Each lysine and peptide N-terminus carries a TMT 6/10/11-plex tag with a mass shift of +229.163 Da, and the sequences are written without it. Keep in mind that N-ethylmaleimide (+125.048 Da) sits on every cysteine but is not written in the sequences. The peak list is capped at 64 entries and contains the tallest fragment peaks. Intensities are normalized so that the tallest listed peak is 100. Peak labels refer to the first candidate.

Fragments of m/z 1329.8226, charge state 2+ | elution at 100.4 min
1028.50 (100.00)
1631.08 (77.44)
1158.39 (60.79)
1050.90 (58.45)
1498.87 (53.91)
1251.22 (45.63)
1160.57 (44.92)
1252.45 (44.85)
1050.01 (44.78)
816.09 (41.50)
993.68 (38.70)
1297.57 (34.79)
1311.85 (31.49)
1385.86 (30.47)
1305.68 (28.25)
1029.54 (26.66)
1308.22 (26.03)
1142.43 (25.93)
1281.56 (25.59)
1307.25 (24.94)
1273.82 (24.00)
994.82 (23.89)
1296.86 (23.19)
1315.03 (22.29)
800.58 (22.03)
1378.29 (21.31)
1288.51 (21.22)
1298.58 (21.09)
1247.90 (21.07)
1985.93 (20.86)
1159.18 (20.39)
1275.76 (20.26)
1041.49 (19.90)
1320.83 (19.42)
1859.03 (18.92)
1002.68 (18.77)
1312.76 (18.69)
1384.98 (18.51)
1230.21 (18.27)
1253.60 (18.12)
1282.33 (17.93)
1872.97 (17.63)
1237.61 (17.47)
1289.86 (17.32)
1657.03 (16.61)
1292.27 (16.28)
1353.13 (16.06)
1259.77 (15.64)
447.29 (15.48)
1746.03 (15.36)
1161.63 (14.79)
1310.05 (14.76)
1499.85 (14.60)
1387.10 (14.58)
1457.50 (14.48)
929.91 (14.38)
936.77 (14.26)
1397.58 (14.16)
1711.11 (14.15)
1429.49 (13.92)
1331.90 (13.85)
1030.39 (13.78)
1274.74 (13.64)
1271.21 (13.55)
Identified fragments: [(447.29, "y2+ +AK"), (1002.68, "y7+"), (1160.57, "y9+ +GT"), (1273.82, "y10+ +L"), (1631.08, "y11+ +K"), (816.09, "y11++"), (1746.03, "y12+ +D"), (1859.03, "y13+ +L"), (800.58, "b5+"), (1028.50, "b7+ +LD"), (1385.86, "b8+ +K"), (1498.87, "b9+ +L"), (1657.03, "b11+ +GT"), (1872.97, "b13+ +SE"), (1985.93, "b14+ +L"), (993.68, "b14++"), (1050.01, "b15++ +L"), (1142.43, "b17++ +LA"), (1320.83, "precursor-H2O++"), (1029.54, "b7+ isotope"), (1161.63, "y9+ isotope"), (1274.74, "y10+ isotope"), (1499.85, "b9+ isotope")]
Sequence: IQSLELDKLGTSELLLAK (confident)
Precursor mass error: +4.5 ppm | Backbone bonds with an ion: 11 of 17 | Source protein: Arf-GAP with SH3 domain, ANK repeat and PH domain-containing protein 1 (Asap1, Q9QWY8) | Position in protein: 506-523 | Neutral mass: 2657.631 Da | Stretches of unproven order: I1-E5, G10-T11, S12-E13

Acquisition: Organism of origin: Mus musculus. The protein sample was treated with trypsin for digestion. Measured on LTQ Orbitrap Velos (CID). Low-resolution MS/MS; allow 0.5 m/z on fragment masses.